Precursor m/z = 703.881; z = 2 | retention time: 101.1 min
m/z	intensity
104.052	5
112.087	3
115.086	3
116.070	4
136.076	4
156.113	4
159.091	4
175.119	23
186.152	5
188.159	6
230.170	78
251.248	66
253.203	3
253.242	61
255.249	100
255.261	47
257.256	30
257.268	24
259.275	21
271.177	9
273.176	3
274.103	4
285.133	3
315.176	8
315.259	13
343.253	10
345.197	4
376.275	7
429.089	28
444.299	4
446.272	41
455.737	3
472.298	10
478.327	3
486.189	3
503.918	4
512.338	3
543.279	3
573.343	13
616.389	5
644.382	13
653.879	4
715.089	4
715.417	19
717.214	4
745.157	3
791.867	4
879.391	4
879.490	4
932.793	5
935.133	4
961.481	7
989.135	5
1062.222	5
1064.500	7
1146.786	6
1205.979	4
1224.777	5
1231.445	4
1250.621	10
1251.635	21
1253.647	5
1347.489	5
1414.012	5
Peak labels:
y1: 175.119
y4: 446.272
y10: 1064.500
b1: 343.253
b2: 472.298
b3: 573.343
b4: 644.382
b5: 715.417
b7: 961.481
y2-17: 271.177
a1: 315.259
a2: 444.299
a4: 616.389
DGT internal: 274.103
imm. M: 104.052
imm. R-17: 112.087
intact tag: 230.170
Candidate sequences:
#1 [+229.1629]-IETAAMDGTLR	99%
Modifications: a TMT 6/10/11-plex tag on the N-terminus
Molecular formula: C56[13C]4H104N15[15N]O20S
Backbone bonds with an ion: 7 of 10
Measured neutral mass: 1405.747 Da
Stretches of unproven order: M6-D7, G8-L10

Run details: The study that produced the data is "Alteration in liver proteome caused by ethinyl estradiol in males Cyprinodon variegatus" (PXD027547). Material from Cyprinodon variegatus was analysed. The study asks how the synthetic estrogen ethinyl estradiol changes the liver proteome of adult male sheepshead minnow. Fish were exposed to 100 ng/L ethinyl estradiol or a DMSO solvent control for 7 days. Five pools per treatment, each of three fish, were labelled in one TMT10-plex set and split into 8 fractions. Sample details: run type: fraction series; material: liver; sex: male; TMT mix: 5 ethinyl estradiol 100 ng/L pools and 5 solvent control (DMSO) pools; time: 7 days exposure. Protease: trypsin. Acquired on LTQ Orbitrap Elite.